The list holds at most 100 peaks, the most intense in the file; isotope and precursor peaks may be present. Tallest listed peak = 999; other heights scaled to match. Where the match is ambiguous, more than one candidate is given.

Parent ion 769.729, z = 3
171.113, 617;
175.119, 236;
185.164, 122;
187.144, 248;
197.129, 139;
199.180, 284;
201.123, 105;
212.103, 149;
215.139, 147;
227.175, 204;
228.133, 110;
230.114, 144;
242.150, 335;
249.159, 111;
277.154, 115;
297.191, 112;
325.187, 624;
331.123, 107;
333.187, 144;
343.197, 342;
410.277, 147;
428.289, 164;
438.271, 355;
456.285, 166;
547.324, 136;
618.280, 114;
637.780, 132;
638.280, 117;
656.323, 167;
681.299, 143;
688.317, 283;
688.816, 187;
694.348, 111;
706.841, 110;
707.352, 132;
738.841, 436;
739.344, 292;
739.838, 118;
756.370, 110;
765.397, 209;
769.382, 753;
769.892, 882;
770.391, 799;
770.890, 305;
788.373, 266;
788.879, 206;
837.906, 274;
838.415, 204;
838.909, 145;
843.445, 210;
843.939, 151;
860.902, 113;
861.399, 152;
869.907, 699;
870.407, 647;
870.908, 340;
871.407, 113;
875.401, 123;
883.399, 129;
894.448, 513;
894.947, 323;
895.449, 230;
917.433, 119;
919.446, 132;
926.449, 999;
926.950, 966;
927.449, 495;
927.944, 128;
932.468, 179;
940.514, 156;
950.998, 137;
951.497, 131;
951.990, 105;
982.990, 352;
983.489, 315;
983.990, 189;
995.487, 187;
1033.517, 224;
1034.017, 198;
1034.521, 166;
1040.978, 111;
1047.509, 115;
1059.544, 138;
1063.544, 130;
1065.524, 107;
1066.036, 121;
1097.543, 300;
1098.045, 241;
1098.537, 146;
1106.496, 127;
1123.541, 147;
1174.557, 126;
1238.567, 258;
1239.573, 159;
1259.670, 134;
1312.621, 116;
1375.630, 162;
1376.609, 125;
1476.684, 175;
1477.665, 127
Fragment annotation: {"926.45": "y16^2", "926.95": "y16^2 M+1", "869.91": "y15^2", "870.41": "y15^2 M+1", "325.19": "b4-H2O", "171.11": "b2", "894.45": "y16-CH4SO^2", "927.45": "y16^2 M+2", "738.84": "y13^2", "438.27": "b5-H2O", "982.99": "y17^2", "343.20": "b4", "870.91": "y15^2 M+2", "242.15": "b3", "894.95": "y16-CH4SO^2 M+1", "983.49": "y17^2 M+1", "1097.54": "y20^2", "739.34": "y13^2 M+1", "199.18": "internal II-CO", "688.32": "y12^2", "837.91": "y15-CH4SO^2", "788.37": "y14^2", "1238.57": "y11", "187.14": "internal TI-CO", "1098.05": "y20^2 M+1", "175.12": "y1", "895.45": "y16-CH4SO^2 M+2", "1033.52": "y18^2", "765.40": "y7", "788.88": "y14^2 M+1", "227.18": "internal II", "838.42": "y15-CH4SO^2 M+1", "1034.02": "y18^2 M+1", "983.99": "y17^2 M+2", "995.49": "y9", "688.82": "y12^2 M+1", "1476.68": "y13", "1034.52": "y18^2 M+2", "456.29": "b5", "428.29": "a5", "1375.63": "y12", "1239.57": "y11 M+1", "861.40": "y15-NH3^2", "212.10": "internal QT-H2O", "1123.54": "y10", "215.14": "internal TI", "1098.54": "y20^2 M+2", "838.91": "y15-CH4SO^2 M+2", "230.11": "internal QT", "333.19": "y3", "197.13": "internal TI-H2O", "1059.54": "y10-CH4SO", "951.00": "y17-CH4SO^2", "547.32": "y5", "951.50": "y17-CH4SO^2 M+1", "927.94": "y16^2 M+3", "917.43": "y16-H2O^2", "277.15": "internal IY", "871.41": "y15^2 M+3", "860.90": "y15-H2O^2", "694.35": "y6", "249.16": "internal IY-CO", "706.84": "y13-CH4SO^2", "201.12": "internal VT"}
Matches: {"LGATIIYVTHDQTEAM(ox)TLGTR": 0.99}
Theoretical neutral mass: 2306.1576 Da | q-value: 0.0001 | Order taken from the database: T13-E14, T17-L18, G19-T20

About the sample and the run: Peptides were produced with trypsin as the protease.